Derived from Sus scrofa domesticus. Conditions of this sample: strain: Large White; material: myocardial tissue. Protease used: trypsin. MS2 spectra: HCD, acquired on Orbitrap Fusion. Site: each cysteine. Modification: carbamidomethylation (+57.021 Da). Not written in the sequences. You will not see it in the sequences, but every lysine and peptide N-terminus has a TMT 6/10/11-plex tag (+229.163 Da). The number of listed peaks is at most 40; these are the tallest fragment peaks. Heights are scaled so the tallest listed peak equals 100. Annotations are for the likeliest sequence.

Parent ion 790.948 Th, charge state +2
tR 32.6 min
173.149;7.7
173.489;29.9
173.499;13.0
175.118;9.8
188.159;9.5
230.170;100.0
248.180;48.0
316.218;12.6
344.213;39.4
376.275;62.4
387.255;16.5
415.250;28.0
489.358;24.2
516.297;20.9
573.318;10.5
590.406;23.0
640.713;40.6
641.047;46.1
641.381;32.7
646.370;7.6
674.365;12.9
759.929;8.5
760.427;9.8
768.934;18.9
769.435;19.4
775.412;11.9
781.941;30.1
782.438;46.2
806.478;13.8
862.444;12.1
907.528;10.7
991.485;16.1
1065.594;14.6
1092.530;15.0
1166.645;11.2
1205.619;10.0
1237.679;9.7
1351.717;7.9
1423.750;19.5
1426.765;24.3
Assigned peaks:
376.275: y1
489.358: y2
590.406: y3
806.478: y5
907.528: y6
1065.594: y8
1166.645: y9
1237.679: y10
344.213: b1
415.250: b2
516.297: b3
573.318: b4
674.365: b5
775.412: b6
862.444: b7
991.485: b8
1092.530: b9
1205.619: b10
316.218: a1
387.255: a2
646.370: a5
781.941: precursor-H2O 2+
782.438: precursor-NH3 2+
230.170: tag ion
Suggested sequence: NATGTTSETIK (0.99)
Explained intensity: 62%
Bond coverage: 10 of 10
Precursor neutral mass: 1579.881 Da
Residues the ladder does not order: none